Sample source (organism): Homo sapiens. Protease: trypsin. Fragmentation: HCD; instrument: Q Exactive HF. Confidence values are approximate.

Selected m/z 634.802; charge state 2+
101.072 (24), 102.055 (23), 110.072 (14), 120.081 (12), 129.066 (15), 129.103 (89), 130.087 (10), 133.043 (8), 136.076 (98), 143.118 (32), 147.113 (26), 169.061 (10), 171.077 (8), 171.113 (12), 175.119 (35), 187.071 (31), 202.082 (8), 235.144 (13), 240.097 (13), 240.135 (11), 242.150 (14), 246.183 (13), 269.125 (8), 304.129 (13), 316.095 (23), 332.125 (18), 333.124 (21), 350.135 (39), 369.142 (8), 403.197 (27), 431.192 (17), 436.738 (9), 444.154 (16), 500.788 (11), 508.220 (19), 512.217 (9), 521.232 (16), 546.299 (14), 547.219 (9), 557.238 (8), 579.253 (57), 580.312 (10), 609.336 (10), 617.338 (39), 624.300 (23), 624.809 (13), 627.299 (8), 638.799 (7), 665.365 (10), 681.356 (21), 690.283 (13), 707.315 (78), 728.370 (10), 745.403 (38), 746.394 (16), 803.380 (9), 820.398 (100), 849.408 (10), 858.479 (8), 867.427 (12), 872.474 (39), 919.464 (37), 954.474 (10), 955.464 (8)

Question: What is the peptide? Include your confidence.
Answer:
1. EGYVLQATCER (confident)

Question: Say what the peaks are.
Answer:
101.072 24 immonium Q
102.055 23 a1
110.072 14 ?
120.081 12 ?
129.066 15 ?
129.103 89 ?
130.087 10 ?
133.043 8 ?
136.076 98 immonium Y
143.118 32 ?
147.113 26 ?
169.061 10 b2-H2O
171.077 8 ?
171.113 12 ?
175.119 35 y1
187.071 31 b2
202.082 8 ?
235.144 13 ?
240.097 13 ?
240.135 11 ?
242.150 14 int LQ
246.183 13 ?
269.125 8 ?
304.129 13 ?
316.095 23 ?
332.125 18 b3-H2O
333.124 21 ?
350.135 39 b3
369.142 8 ?
403.197 27 ?
431.192 17 b4-H2O
436.738 9 ?
444.154 16 ?
500.788 11 ?
508.220 19 y4
512.217 9 ?
521.232 16 ?
546.299 14 ?
547.219 9 ?
557.238 8 ?
579.253 57 y5
580.312 10 ?
609.336 10 ?
617.338 39 ?
624.300 23 ?
624.809 13 ?
627.299 8 ?
638.799 7 ?
665.365 10 ?
681.356 21 ?
690.283 13 y6-NH3
707.315 78 y6
728.370 10 ?
745.403 38 ?
746.394 16 ?
803.380 9 y7-NH3
820.398 100 y7
849.408 10 ?
858.479 8 ?
867.427 12 ?
872.474 39 ?
919.464 37 y8
954.474 10 ?
955.464 8 ?

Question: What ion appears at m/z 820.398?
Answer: What appears at m/z 820.398 is y7, namely the last 7 residues (LQATCER), charge 1+.

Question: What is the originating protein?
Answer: Myosin phosphatase Rho-interacting protein (MPRIP, Q6WCQ1), residues 716 to 726.

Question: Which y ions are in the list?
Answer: y1, y4, y5, y6, y7 and y8.

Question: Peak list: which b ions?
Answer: b2 and b3.